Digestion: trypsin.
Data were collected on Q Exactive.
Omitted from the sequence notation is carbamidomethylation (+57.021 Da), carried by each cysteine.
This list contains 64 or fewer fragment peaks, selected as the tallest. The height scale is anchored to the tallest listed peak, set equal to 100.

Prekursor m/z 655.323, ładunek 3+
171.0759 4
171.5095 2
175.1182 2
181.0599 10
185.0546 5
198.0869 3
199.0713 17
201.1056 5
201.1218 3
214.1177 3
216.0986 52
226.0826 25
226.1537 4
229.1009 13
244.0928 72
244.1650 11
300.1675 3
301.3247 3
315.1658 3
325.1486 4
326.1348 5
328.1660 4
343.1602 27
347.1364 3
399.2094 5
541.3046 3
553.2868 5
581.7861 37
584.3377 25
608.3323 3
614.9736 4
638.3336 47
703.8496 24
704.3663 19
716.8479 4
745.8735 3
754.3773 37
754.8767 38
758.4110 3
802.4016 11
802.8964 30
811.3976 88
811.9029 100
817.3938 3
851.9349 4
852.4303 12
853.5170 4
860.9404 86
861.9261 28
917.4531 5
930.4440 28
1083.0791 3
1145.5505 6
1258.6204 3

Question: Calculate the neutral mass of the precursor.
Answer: That works out to 1962.947 Da: (m/z − 1.00728) × 3.

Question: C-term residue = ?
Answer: Arginine, written R.

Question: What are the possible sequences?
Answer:
  NEVNTMLGQSTEELRSR (confident, 99%)

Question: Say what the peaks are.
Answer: {"y(1) +R": 175.1182, "y(9)²⁺": 553.2868, "y(10)²⁺ +G": 581.7861, "y(11)²⁺ +L": 638.3336, "y(12)²⁺ +M": 703.8496, "y(13)²⁺ +T": 754.3773, "y(14)²⁺ +N": 811.3976, "y(15)²⁺ +V": 860.9404, "b(2) +NE": 244.0928, "b(3) +V": 343.1602, "y(10)-NH3": 1145.5505, "y(11)-NH3": 1258.6204, "y(13)-NH3²⁺": 745.8735, "y(14)-H2O²⁺": 802.4016, "y(14)-NH3²⁺": 802.8964, "y(15)-H2O²⁺": 851.9349, "y(15)-NH3²⁺": 852.4303, "b(2)-H2O": 226.0826, "b(3)-H2O": 325.1486, "b(3)-NH3": 326.1348, "a(2)": 216.0986, "a(3)": 315.1658, "internal-VN": 214.1177, "internal-NTM": 347.1364, "y(13)²⁺+i": 754.8767, "y(14)²⁺+i": 811.9029}